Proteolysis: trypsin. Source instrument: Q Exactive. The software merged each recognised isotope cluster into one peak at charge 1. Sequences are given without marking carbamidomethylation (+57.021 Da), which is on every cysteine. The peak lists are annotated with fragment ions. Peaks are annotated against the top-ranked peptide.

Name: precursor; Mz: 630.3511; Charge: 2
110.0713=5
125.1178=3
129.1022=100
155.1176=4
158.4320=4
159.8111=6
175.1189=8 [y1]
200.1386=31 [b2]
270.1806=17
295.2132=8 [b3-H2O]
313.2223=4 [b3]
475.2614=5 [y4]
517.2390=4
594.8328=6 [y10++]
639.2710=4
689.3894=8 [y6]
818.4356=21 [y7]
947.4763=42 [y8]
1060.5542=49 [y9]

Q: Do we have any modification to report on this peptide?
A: Modifications to report: none.

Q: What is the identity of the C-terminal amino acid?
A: Arginine, i.e. R.

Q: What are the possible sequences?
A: {"AKLEETITQAR": "very strong"}

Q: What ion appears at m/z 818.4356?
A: Identity of m/z 818.4356: y7 - the last 7 residues (ETITQAR), charge 1+.